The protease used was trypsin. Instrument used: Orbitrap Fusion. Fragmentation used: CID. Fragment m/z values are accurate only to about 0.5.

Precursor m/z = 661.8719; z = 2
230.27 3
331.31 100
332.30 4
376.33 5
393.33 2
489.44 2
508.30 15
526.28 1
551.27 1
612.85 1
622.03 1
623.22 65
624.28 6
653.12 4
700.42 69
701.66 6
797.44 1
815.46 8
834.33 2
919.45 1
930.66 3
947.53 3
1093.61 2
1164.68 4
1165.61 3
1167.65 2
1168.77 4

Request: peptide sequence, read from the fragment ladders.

Precursor m/z = 661.8719, charge = 2+, neutral mass = 1321.729 Da.

The y series is read from the C-terminus and starts from water plus a proton (19.018):
y1 376.33: +357.31 = K(+229.16)
y2 489.44: +113.11 = L/I
y4 700.42: +210.98 = a gap (could be N + P, in either order)
y5 815.46: +115.04 = D
Remaining mass between the last y ion and MH+: 507.28 = a gap (could be D + Y, or F + M, or M + M(+15.99), after taking off the terminal +229.16, in either order)

We read the b series from the N-terminus, starting from a proton (1.007):
b1 393.33: +392.32 = Y with the terminal +229.16
b2 508.30: +114.97 = D
b3 623.22: +114.92 = D
b5 834.33: +211.11 = a gap (could be N + P, in either order)
b6 947.53: +113.20 = L/I
Mass difference, last b ion to MH+ minus H2O: 357.20 = K(+229.16)

Together the steps give [+229.1629]-YDD<gap 211.11>LK[+229.1629], with each open stretch written as its mass. L = Leu or Ile.

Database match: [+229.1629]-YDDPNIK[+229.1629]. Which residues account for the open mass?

211.11 Da is PN, whose residues add up to 211.096.
Calculated mass 1321.728 Da; observed 1321.729 Da.

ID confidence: high
Fragment assignments:
y1 376.33
b1 393.33
y2 489.44
b2 508.30
b3 623.22
b3 isotope 624.28
parent-H2O++ 653.12
y4 700.42
y5-H2O 797.44
y5 815.46
b5 834.33
b6 947.53